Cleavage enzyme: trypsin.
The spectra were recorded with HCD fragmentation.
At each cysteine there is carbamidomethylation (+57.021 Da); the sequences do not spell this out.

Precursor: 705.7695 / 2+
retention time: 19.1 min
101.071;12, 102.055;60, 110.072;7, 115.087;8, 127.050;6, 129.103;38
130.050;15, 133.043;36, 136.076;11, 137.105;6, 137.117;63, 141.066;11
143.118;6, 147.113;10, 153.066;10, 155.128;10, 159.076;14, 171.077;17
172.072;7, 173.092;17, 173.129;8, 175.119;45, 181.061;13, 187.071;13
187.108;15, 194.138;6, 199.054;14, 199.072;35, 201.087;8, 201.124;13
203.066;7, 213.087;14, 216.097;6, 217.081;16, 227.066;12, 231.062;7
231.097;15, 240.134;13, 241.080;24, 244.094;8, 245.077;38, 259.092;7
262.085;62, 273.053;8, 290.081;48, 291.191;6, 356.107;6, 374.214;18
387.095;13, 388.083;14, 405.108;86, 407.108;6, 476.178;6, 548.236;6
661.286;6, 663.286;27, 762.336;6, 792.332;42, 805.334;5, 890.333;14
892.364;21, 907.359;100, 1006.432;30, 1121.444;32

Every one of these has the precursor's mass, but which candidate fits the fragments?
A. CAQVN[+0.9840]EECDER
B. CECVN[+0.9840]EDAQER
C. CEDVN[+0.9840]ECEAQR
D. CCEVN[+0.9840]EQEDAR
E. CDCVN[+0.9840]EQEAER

C fits best. Count the b and y ions that match: 1 for A, 3 for B, 9 for C, 1 for D and 1 for E.

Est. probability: 99%
Peak annotations:
ion	m/z
y(1)	175.119
y(3)	374.214
y(5)	663.286
y(6)	792.332
y(7)	907.359
y(8)	1006.432
y(9)	1121.444
b(2)	290.081
b(3)	405.108
y(7)-NH3	890.333
b(3)-H2O	387.095
a(1)	133.043
a(2)	262.085
internal-EA-CO	173.092
internal-EA	201.087
internal-ED-CO	217.081
internal-ED-H2O	227.066
internal-ED	245.077
imm(Q)	101.071
imm(E)	102.055